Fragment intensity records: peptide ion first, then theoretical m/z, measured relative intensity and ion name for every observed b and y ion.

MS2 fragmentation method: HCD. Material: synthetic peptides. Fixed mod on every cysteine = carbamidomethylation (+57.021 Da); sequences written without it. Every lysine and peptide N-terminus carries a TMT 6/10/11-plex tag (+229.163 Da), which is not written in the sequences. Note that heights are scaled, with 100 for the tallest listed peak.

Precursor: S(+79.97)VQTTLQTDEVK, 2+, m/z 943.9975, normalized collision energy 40
- m/z 376.276 (100) (y1)
- m/z 397.169 (28) (b1)
- m/z 475.344 (38) (y2)
- m/z 604.387 (42) (y3)
- m/z 624.296 (5) (b3)
- m/z 719.414 (13) (y4)
- m/z 820.461 (17) (y5)
- m/z 948.520 (11) (y6)
- m/z 1061.604 (5) (y7)
- m/z 1162.652 (4) (y8)
- m/z 1263.699 (3) (y9)

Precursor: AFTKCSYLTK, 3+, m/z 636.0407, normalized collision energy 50
- m/z 301.207 (100) (b1)
- m/z 376.276 (52) (y1)
- m/z 448.276 (57) (b2)
- m/z 453.794 (5) (b4++)
- m/z 477.323 (43) (y2)
- m/z 533.810 (8) (b5++)
- m/z 549.323 (30) (b3)
- m/z 577.326 (11) (b6++)
- m/z 590.407 (20) (y3)
- m/z 658.857 (2) (b7++)
- m/z 679.399 (1) (y7++)
- m/z 753.471 (8) (y4)
- m/z 840.503 (10) (y5)
- m/z 906.581 (3) (b4)
- m/z 1000.534 (9) (y6)
- m/z 1066.612 (2) (b5)

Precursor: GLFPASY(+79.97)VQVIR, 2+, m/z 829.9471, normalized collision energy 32
- m/z 175.119 (43) (y1)
- m/z 287.192 (23) (b1)
- m/z 288.203 (16) (y2)
- m/z 387.271 (8) (y3)
- m/z 400.276 (70) (b2)
- m/z 515.330 (4) (y4)
- m/z 547.344 (100) (b3)
- m/z 556.779 (5) (y9++)
- m/z 614.398 (2) (y5)
- m/z 644.397 (2) (b4)
- m/z 686.855 (2) (y11++)
- m/z 715.434 (13) (b5)
- m/z 802.466 (6) (b6)
- m/z 857.428 (2) (y6)
- m/z 944.460 (6) (y7)
- m/z 1015.497 (7) (y8)
- m/z 1045.496 (7) (b7)
- m/z 1112.550 (59) (y9)
- m/z 1144.564 (6) (b8)
- m/z 1259.618 (15) (y10)
- m/z 1272.623 (8) (b9)
- m/z 1371.691 (7) (b10)
- m/z 1372.703 (8) (y11)
- m/z 1484.775 (9) (b11)

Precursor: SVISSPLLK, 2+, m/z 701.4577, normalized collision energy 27
- m/z 317.202 (35) (b1)
- m/z 376.276 (58) (y1)
- m/z 416.271 (71) (b2)
- m/z 489.360 (19) (y2)
- m/z 529.355 (75) (b3)
- m/z 616.387 (40) (b4)
- m/z 699.497 (100) (y4)
- m/z 703.419 (73) (b5)
- m/z 786.529 (29) (y5)
- m/z 873.561 (63) (y6)
- m/z 913.556 (13) (b7)
- m/z 986.645 (32) (y7)
- m/z 1026.640 (21) (b8)
- m/z 1085.713 (10) (y8)

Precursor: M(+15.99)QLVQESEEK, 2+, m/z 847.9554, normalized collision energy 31
- m/z 376.276 (59) (y1)
- m/z 377.206 (31) (b1)
- m/z 505.264 (16) (b2)
- m/z 618.348 (43) (b3)
- m/z 634.361 (18) (y3)
- m/z 717.417 (46) (b4)
- m/z 721.393 (81) (y4)
- m/z 845.475 (24) (b5)
- m/z 850.436 (60) (y5)
- m/z 974.518 (23) (b6)
- m/z 978.494 (100) (y6)
- m/z 1061.550 (6) (b7)
- m/z 1077.562 (79) (y7)
- m/z 1190.647 (55) (y8)
- m/z 1318.705 (48) (y9)
- m/z 1319.635 (20) (b9)